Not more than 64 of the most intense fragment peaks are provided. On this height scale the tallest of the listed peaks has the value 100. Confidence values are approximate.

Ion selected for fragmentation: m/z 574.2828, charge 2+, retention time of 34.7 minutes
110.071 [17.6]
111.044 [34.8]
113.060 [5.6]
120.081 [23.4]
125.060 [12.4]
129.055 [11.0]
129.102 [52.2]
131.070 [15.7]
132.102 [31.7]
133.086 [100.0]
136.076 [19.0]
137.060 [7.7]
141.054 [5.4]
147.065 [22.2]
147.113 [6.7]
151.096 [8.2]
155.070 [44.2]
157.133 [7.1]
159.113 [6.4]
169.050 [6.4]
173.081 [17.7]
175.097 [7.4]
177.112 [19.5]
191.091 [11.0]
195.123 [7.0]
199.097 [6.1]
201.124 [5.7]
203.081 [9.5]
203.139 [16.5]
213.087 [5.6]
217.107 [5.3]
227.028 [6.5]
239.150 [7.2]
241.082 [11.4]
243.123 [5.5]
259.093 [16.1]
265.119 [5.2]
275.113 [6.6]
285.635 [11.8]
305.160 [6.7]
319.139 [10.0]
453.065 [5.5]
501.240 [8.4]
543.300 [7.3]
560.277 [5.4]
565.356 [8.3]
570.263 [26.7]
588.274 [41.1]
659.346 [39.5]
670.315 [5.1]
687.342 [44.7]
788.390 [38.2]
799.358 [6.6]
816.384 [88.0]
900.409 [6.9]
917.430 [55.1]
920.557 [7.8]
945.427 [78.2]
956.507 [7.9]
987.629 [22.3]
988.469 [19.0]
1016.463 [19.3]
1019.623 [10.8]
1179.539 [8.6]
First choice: RESQSVEEAL 0.99
Chemical formula: C46H78N14O20; Cleavages seen: 6 of 9; Protein: GMP synthase [glutamine-hydrolyzing] (GMPS, P49915); Residues: 278-287; Protein's organism: Homo sapiens; Precursor neutral mass: 1146.551 Da
What each peak is: y1+ = 132.102, y2+ = 203.139, b5-H2O++ = 285.635, b4+ = 501.240, a5+ = 560.277, b5-H2O+ = 570.263, b5+ = 588.274, a6+ = 659.346, b6-NH3+ = 670.315, b6+ = 687.342, a7+ = 788.390, b7-NH3+ = 799.358, b7+ = 816.384, a8+ = 917.430, b8+ = 945.427, a9+ = 988.469, b9+ = 1016.463

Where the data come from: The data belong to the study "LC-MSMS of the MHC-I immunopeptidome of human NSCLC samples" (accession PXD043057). Organism(s): Homo sapiens. The sample: material: lung tumor tissue; clinical group: non-small cell lung carcinoma; extract: MHC class I immunoprecipitation (W6/32), eluted peptides. Digestion enzyme: none used. The mass spectrometer was orbitrap.